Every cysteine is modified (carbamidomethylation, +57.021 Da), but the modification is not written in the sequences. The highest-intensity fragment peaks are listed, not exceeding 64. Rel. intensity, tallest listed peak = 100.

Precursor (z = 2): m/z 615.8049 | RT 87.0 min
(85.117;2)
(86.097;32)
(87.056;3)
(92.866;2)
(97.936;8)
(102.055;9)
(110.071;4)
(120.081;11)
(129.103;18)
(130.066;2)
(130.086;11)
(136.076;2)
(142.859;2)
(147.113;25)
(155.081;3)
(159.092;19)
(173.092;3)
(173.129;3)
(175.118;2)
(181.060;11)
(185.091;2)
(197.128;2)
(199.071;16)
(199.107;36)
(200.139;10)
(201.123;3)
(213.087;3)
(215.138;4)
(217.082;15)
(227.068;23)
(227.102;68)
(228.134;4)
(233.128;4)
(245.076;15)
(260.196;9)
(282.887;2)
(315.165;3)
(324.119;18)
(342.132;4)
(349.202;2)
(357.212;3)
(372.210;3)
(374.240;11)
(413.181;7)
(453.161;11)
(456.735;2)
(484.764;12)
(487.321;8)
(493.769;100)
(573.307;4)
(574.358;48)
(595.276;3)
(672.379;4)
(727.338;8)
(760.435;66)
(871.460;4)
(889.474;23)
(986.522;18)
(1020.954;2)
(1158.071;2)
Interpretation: EDPEWSLNIK (confident)
Precursor mass error: +2.0 ppm; Intensity explained: 87%; Cleavages seen: 8 of 9; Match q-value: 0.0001; Source protein: Vitellogenin (NEMVEDRAFT_v1g205229, A7S177); Protein positions: 195-204; Organism: Nematostella vectensis; Neutral mass: 1229.595 Da
Fragment ions: 147.113 (y1+), 260.196 (y2+), 374.240 (y3+), 487.321 (y4+), 574.358 (y5+), 760.435 (y6+), 889.474 (y7+), 986.522 (y8+), 493.769 (y8++), 245.076 (b2+), 342.132 (b3+), 129.103 (y1-H2O+), 130.086 (y1-NH3+), 357.212 (y3-NH3+), 372.210 (y6-NH3++), 871.460 (y7-H2O+), 484.764 (y8-H2O++), 227.068 (b2-H2O+), 324.119 (b3-H2O+), 453.161 (b4-H2O+), 102.055 (a1+), 217.082 (a2+), 173.129 (internal SL-CO), 185.091 (internal DP-CO), 199.107 (internal PE-CO), 200.139 (internal LN-CO), 201.123 (internal SL), 213.087 (internal DP), 227.102 (internal PE), 228.134 (internal LN), 315.165 (internal SLN), 413.181 (internal PEW), 727.338 (internal PEWSLN), 86.097 (imm L/I), 87.056 (imm N), 159.092 (imm W)

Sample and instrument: The biological source of the sample is Nematostella vectensis. Proteins were cut into peptides with trypsin. The fragmentation method was HCD, and the measurements were made on Q Exactive.